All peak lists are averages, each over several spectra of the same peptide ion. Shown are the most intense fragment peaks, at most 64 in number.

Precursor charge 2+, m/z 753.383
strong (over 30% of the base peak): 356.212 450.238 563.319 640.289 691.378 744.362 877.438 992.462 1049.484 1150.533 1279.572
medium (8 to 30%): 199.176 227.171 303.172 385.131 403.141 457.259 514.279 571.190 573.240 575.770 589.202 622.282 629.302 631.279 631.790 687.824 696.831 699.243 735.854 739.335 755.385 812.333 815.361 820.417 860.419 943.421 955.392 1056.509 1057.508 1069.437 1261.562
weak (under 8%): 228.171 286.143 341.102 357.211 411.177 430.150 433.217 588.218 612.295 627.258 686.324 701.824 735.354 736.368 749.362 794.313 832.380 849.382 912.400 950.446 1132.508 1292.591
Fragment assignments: {"199.176": "a2", "227.171": "b2", "228.171": "b2 M+1", "286.143": "y2-NH3", "303.172": "y2", "356.212": "b3", "357.211": "b3 M+1", "403.141": "internal ETGD", "430.150": "internal DGEQ", "433.217": "y3-NH3", "450.238": "y3", "457.259": "b4", "514.279": "b5", "563.319": "y4", "575.770": "y10++", "629.302": "b6", "631.279": "y11-H2O++", "631.790": "y11-H2O++ M+1", "640.289": "y11++", "686.324": "b7", "687.824": "y12-H2O++", "691.378": "y5", "696.831": "y12++", "744.362": "precursor-H2O++", "815.361": "b8", "820.417": "y6", "860.419": "y7-NH3", "877.438": "y7", "943.421": "b9", "992.462": "y8", "1049.484": "y9", "1056.509": "b10", "1057.508": "b10 M+1", "1150.533": "y10", "1261.562": "y11-H2O", "1279.572": "y11"}
Proposed peptide: LIETGDGEQIFQR
Estimated confidence: very high, 99%
Could also be: -
Formula: C65H104N18O23
Calculated monoisotopic mass: 1504.7522 Da

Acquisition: The biological material was derived from Zea mays. MS/MS fragmentation: CID.